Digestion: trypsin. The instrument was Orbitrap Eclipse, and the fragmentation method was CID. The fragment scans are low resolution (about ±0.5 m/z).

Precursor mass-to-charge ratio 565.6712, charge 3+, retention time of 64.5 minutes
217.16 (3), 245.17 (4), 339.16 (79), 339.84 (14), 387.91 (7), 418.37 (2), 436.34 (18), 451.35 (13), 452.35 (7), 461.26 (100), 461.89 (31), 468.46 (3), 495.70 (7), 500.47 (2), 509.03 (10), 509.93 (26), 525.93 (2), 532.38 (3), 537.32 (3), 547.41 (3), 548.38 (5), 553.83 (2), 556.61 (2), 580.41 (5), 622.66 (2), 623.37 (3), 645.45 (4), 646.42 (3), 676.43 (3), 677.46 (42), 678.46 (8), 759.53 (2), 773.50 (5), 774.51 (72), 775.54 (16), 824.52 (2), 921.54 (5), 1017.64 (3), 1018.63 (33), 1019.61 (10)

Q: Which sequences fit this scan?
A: [TMTpro]-VQLEPFPEK[TMTpro]
Reliability: 99%

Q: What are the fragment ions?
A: {"y1 +K[TMTpro]": 451.35, "y2 +E": 580.41, "y3 +P": 677.46, "y3^2": 339.16, "y4 +F": 824.52, "y5 +P": 921.54, "y5^2": 461.26, "y6^2 +E": 525.93, "b2 +[TMTpro]-VQ": 532.38, "b3 +L": 645.45, "b4 +E": 774.51, "b4^2": 387.91, "b5^2 +P": 436.34, "b6 +F": 1018.63, "b6^2": 509.93, "y3 isotope": 678.46, "b4 isotope": 775.54, "b6 isotope": 1019.61}

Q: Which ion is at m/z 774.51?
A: Ion b4 is the peak at m/z 774.51: the first 4 residues (VQLE), charge 1+.

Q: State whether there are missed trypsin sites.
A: No missed sites.

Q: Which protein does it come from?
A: Deoxyguanosine kinase, mitochondrial (DGUOK, Q16854), residues 121 to 129.

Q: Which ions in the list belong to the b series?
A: b2, b3, b4, b5 and b6.